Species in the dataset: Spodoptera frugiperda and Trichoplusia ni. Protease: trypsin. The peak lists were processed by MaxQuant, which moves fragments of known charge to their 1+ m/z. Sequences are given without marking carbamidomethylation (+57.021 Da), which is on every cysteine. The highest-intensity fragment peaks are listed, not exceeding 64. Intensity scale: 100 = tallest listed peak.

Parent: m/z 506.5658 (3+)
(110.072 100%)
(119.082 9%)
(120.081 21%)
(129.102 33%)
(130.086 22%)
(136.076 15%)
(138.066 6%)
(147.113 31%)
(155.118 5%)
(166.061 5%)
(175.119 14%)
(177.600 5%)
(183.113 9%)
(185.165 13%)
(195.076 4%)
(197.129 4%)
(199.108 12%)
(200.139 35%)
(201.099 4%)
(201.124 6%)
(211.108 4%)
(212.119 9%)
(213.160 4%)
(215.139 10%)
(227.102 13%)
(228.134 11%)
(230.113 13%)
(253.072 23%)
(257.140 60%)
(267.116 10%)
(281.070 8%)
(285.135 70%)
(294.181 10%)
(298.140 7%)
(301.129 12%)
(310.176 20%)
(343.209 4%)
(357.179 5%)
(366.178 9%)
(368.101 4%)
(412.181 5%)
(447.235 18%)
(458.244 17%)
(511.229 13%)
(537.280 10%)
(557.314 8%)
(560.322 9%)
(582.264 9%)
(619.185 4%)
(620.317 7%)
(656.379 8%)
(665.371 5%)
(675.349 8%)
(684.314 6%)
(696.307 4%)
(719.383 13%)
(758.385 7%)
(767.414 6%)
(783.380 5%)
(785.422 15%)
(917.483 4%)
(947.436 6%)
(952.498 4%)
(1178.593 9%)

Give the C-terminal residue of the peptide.
Lysine (K).

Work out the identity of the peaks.
110.072 -> imm H, 120.081 -> imm F, 129.102 -> y1-H2O, 130.086 -> y1-NH3, 136.076 -> imm Y, 147.113 -> y1, 199.108 -> PE-CO internal, 227.102 -> PE internal, 257.140 -> a2, 285.135 -> b2, 298.140 -> PEA internal, 301.129 -> HY internal, 310.176 -> y2, 366.178 -> DIH internal, 412.181 -> PEAN internal, 447.235 -> y3, 511.229 -> b4, 560.322 -> y4, 582.264 -> b5, 675.349 -> y5, 696.307 -> b6, 758.385 -> y6-CH4SO

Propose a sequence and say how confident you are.
HFPEANM(ox)DIHYK (prob. 99%)

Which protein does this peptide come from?
SFRICE_020830 (SFRICE_020830, A0A2H1VMP4, Spodoptera frugiperda), residues 304 to 315 (other genes whose proteins hold it: 1).

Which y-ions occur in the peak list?
y1, y2, y3, y4 and y5.